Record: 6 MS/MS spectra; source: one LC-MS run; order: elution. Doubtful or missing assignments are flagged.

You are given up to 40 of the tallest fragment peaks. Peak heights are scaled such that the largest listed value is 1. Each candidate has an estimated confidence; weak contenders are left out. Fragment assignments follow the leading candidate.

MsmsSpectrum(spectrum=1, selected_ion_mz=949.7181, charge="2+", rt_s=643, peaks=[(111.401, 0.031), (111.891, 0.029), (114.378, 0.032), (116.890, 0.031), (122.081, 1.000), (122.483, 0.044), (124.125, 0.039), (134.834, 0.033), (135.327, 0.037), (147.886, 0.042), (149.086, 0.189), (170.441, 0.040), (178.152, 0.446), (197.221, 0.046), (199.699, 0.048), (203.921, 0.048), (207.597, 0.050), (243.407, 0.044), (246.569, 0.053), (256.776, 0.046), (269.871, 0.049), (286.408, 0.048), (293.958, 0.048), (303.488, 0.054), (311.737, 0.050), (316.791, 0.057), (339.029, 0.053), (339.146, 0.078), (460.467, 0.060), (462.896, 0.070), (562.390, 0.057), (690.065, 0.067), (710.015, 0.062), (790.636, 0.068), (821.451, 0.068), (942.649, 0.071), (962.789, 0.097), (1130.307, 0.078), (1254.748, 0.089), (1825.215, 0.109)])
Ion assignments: -
Rank 1: unidentified

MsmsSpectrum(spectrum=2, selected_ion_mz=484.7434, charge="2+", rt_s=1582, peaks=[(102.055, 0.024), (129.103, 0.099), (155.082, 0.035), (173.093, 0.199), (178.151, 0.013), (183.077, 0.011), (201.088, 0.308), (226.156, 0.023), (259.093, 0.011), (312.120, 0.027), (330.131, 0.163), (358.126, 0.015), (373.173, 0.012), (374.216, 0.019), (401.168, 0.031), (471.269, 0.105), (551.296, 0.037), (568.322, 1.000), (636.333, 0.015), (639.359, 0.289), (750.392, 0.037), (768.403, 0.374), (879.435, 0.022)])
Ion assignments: 173.093 y2 +PG, 568.322 y6, 639.359 y7 +A, 768.403 y8 +E, 201.088 b2 +AE, 330.131 b3 +E, 401.168 b4 +A, 155.082 y2-H2O, 551.296 y6-NH3, 750.392 y8-H2O, 879.435 y9-H2O, 183.077 b2-H2O, 312.120 b3-H2O, 373.173 a4, 259.093 internal EE, 102.055 E immonium
Rank 1: AEEAAPRAPG
How sure: 0.60
Other contenders: AEAEAPRAPG, probability 0.15
These differ by one swap of neighbours.

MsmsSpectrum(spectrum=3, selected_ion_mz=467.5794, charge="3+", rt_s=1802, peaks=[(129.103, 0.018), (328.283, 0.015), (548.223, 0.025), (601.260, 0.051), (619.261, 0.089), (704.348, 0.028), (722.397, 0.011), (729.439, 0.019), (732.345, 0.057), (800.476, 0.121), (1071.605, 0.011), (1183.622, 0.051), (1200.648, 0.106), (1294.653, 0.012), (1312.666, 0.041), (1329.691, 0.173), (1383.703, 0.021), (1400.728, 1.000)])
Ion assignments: 800.476 y7, 1071.605 y9 +RD, 1200.648 y10 +E, 1329.691 y11 +E, 601.260 b5, 1183.622 y10-NH3, 1312.666 y11-NH3, 1294.653 b11-NH3, 1400.728 parent
Rank 1: AEERDVGRLREA
How sure: 0.90
Other contenders: none
Formula: C56H97N21O21
Monoisotopic mass: 1399.7168 Da
From protein: Deoxyhypusine hydroxylase (DOHH, Q9BU89)

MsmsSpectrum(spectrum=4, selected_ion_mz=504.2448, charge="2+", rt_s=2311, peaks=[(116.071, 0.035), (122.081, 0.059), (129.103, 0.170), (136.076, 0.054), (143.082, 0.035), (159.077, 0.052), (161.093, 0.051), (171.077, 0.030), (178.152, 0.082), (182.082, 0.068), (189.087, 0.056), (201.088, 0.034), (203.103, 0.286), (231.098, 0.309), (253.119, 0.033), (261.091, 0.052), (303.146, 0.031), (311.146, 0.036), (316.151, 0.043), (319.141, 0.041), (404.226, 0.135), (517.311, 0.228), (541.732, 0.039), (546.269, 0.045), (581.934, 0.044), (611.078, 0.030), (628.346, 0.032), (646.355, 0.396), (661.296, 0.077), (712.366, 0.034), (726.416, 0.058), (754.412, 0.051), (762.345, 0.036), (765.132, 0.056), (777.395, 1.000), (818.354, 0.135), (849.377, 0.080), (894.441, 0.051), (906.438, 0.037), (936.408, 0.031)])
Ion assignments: 161.093 y2 +AA, 404.226 y4 +SR, 517.311 y5 +I, 646.355 y6 +E, 777.395 y7 +M, 906.438 y8 +E, 231.098 b2 +TE, 143.082 y2-H2O, 628.346 y6-H2O, 203.103 a2, 261.091 internal EM
Rank 1: TEMEISRAA
How sure: 0.99
Other contenders: none
Formula: C40H70N12O16S
Monoisotopic mass: 1006.4753 Da
From protein: Huntingtin-interacting protein K (HYPK, Q9NX55)

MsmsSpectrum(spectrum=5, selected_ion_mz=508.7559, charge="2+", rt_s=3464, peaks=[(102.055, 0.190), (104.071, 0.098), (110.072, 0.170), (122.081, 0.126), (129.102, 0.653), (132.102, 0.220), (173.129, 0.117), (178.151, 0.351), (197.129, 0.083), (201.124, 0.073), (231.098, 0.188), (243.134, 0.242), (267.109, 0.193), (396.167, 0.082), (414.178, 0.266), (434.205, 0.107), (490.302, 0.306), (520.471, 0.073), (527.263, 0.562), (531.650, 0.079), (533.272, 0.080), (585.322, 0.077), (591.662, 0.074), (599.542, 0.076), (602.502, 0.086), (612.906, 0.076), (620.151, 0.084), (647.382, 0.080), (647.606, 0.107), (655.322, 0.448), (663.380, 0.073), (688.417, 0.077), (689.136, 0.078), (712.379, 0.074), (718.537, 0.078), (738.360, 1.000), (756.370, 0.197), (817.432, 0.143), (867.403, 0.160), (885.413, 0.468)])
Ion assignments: 132.102 y1 +I, 267.109 b2 +HE, 414.178 b3 +F, 527.263 b4 +L, 655.322 b5 +Q, 756.370 b6 +T, 885.413 b7 +E, 243.134 y2-H2O, 585.322 y5-H2O, 396.167 b3-H2O, 738.360 b6-H2O, 867.403 b7-H2O, 434.205 b7-H2O++, 231.098 internal TE, 102.055 E immonium, 110.072 H immonium
Rank 1: HEFLQTEI
How sure: 0.95
Other contenders: none
Formula: C46H69N11O15
Monoisotopic mass: 1015.4975 Da
From protein: DNA (cytosine-5)-methyltransferase 1 (DNMT1, P26358)

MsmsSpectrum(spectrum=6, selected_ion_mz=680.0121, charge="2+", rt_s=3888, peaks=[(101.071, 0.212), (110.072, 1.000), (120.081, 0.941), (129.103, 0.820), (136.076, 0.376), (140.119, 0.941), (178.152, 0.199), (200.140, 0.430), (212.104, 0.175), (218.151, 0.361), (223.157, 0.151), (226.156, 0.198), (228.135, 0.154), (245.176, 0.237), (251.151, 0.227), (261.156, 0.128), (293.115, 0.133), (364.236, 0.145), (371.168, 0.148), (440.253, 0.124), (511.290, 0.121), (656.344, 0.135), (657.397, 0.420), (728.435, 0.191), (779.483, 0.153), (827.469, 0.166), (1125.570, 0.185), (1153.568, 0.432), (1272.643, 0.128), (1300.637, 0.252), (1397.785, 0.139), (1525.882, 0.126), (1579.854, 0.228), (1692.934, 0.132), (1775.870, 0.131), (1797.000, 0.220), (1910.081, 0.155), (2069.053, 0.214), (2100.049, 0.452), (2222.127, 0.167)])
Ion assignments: -
Rank 1: no confident match

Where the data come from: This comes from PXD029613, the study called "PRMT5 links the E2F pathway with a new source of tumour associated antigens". organism=Homo sapiens. No enzymatic digestion preceded the measurement of these peptides. The spectra were recorded on Orbitrap Fusion Lumos.